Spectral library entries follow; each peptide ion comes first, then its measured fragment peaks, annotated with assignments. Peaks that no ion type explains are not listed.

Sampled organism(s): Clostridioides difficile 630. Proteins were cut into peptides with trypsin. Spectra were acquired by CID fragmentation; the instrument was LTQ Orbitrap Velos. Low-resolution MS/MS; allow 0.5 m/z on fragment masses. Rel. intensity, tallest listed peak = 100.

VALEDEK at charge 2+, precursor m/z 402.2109
143.1 | 10 [a2+]
171.1 | 19 [b2+]
258.2 | 4 [y2-H2O+]
276.1 | 12 [y2+]
284.2 | 3 [b3+]
317.2 | 4 [y5++]
373.3 | 3 [y3-H2O+]
391.3 | 3 [y3+]
393.4 | 15 [p-H2O++]
520.3 | 13 [y4+]
521.3 | 1 [y4+ 13C]
528.3 | 14 [b5+]
633.4 | 100 [y5+]
634.3 | 8 [y5+ 13C]
704.4 | 17 [y6+]
705.5 | 2 [y6+ 13C]
Match probability: 0.99

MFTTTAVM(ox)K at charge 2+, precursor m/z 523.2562
251.2 | 10 [a2+]
279.1 | 9 [b2+]
294.2 | 4 [y2+]
380.2 | 2 [b3+]
393.3 | 4 [y3+]
464.4 | 5 [y4+]
514.4 | 100 [p-H2O++]
565.4 | 4 [y5+]
666.4 | 8 [y6+]
667.5 | 2 [y6+ 13C]
749.5 | 3 [y7-H2O+]
767.4 | 39 [y7+]
768.5 | 6 [y7+ 13C]
Match probability: 0.99